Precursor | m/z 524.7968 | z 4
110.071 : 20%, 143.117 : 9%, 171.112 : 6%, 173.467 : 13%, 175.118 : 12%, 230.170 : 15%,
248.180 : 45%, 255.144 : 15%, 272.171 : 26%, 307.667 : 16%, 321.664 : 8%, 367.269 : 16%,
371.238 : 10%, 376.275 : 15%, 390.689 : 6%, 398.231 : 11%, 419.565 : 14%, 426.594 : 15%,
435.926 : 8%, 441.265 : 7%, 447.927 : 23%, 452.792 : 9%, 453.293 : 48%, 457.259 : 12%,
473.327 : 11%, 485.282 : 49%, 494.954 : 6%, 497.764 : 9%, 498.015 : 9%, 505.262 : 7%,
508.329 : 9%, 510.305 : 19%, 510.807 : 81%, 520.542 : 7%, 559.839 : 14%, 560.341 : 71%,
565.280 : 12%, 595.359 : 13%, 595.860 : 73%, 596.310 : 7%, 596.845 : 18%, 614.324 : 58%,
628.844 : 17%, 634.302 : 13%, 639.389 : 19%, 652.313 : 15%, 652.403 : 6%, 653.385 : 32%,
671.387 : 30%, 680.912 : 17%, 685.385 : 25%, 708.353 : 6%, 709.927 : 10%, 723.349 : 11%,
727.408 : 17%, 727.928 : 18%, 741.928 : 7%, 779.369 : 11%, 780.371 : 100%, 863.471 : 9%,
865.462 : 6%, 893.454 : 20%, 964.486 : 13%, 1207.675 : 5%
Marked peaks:
  376.275 y1 +K[TMT6plex]
  628.844 y8++
  685.385 y9++ +I
  741.928 y10++ +I
  614.324 b4
  727.408 b5 +I
  596.845 y8-CH4SO++
  653.385 y9-CH4SO++
  709.927 y10-CH4SO++
  520.542 parent-NH3++++
  230.170 cleaved tag
First choice: [TMT6plex]-SEPAIITM[Oxidation]YQDLLK[TMT6plex] (probable)
Mods: a TMT 6/10/11-plex tag on the N-terminus, oxidation on M8 and a TMT 6/10/11-plex tag on K14 | Mass error: -2.8 ppm | Matched intensity: 18% | From protein: Uncharacterized protein (CTHT_0051450, G0SDE0) | Position in protein: 491-504 | Taxon: Chaetomium thermophilum | Order not shown by the fragments: S1-A4, T7-L13

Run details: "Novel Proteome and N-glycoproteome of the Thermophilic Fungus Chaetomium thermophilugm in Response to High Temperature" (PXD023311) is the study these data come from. The material is from Thermochaetoides thermophila. Sample conditions: strain: CGMCC 3.17990; material: mycelium; medium: CCM medium; time: 3 days growth; temperature: 30, 50 and 55 °C mixed in one TMT set; fraction: 14. Proteolysis was carried out with trypsin. The fragmentation method was HCD, and the measurements were made on Q Exactive Plus.